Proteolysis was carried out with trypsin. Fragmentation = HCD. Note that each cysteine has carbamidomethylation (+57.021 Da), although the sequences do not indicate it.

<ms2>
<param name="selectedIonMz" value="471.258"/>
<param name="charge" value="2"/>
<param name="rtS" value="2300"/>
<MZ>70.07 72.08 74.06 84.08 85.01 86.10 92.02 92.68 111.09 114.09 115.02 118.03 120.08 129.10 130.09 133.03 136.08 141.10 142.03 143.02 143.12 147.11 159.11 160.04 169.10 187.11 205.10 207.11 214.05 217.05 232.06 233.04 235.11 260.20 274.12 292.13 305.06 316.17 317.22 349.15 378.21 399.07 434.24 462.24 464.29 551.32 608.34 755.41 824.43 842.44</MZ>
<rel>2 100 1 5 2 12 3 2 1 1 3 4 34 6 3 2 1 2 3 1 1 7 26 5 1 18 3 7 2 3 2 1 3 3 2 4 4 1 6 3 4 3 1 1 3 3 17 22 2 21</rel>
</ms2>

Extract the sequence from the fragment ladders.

Charge 2+ and m/z 471.258 put the neutral mass of the precursor at 940.501 Da.

y series, C-terminal end first, starting from the mass of water plus a proton (19.018):
y1 147.11: +128.09 = K
y2 260.20: +113.09 = L/I
y3 317.22: +57.02 = G
y4 464.29: +147.07 = F
y5 551.32: +87.03 = S
y6 608.34: +57.02 = G
y7 755.41: +147.07 = F
y8 842.44: +87.03 = S
Subtracting the last y ion from MH+: 99.07 = V

Matched to VSFGSFGLK, 940.502 Da calc. Note that the steps do not separate L from I.

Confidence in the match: 99%
Identified fragments: y1 at 147.11, y2 at 260.20, y3 at 317.22, y4 at 464.29, y5 at 551.32, y6 at 608.34, y7 at 755.41, y7++ at 378.21, y8 at 842.44, b2 at 187.11, y1-H2O at 129.10, y1-NH3 at 130.09, y8-H2O at 824.43, b2-H2O at 169.10, b3-H2O at 316.17, a2 at 159.11, internal-FG at 205.10, internal-SF-CO at 207.11, internal-SF at 235.11, internal-SFG-H2O at 274.12, internal-SFG at 292.13, internal-GSFG at 349.15, V immonium at 72.08, K-NH3 immonium at 84.08, L/I immonium at 86.10, F immonium at 120.08